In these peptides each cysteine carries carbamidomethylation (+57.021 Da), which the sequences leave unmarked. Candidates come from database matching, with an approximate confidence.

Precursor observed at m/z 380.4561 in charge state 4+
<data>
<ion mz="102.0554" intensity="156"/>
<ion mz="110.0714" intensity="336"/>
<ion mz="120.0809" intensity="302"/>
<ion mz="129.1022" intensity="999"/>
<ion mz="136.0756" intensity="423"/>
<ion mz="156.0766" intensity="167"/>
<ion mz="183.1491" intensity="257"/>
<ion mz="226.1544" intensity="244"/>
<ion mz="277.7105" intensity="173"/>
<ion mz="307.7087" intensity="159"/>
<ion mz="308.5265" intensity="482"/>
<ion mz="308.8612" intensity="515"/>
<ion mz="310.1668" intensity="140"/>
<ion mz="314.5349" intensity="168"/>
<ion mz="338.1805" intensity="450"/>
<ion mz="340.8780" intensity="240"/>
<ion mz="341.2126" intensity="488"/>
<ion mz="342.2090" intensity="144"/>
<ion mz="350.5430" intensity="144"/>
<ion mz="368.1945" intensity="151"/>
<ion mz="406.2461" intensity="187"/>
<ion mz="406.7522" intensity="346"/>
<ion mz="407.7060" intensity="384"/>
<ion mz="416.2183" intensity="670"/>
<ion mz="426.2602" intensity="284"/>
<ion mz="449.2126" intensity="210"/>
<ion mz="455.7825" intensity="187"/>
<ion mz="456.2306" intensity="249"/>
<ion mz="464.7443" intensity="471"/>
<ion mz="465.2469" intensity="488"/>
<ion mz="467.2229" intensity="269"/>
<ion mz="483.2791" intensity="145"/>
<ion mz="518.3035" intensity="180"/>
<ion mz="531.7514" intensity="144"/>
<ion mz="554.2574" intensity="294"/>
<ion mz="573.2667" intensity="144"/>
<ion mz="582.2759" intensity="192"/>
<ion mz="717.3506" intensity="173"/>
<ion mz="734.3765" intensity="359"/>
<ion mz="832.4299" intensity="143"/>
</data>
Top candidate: KPITSRPANSERY
Assignment confidence: very strong
Other candidates: none close
PTMs: none | Elemental formula: C65H107N21O21 | Theoretical neutral mass: 1517.7950 Da | Precursor error: +0.2 ppm | Backbone bonds with an ion: 6 of 12 | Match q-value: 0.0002 | Protein: Cap-specific mRNA (nucleoside-2'-O-)-methyltransferase 1 (CMTR1, Q8N1G2) | Protein positions: 431-443 | Measured neutral mass: 1517.795 Da
Peaks accounted for:
102.0554	immonium E
136.0756	immonium Y
226.1544	b2
338.1805	y2
342.2090	b6 2+
426.2602	b8 2+
449.2126	y3-H2O
467.2229	y3
483.2791	b9 2+
531.7514	y9-NH3 2+
554.2574	y4
582.2759	y10-NH3 2+

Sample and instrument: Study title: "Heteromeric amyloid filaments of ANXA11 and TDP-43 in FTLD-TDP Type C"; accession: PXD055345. The sample was prepared from Homo sapiens. Conditions of this sample: material: prefrontal cortex, sarkosyl-insoluble filament extract; clinical group: FTLD-TDP type C; extract: sarkosyl-insoluble, chymotrypsin digest; fraction: 2. The protein sample was treated with chymotrypsin for digestion. Acquired on Q Exactive Plus with HCD.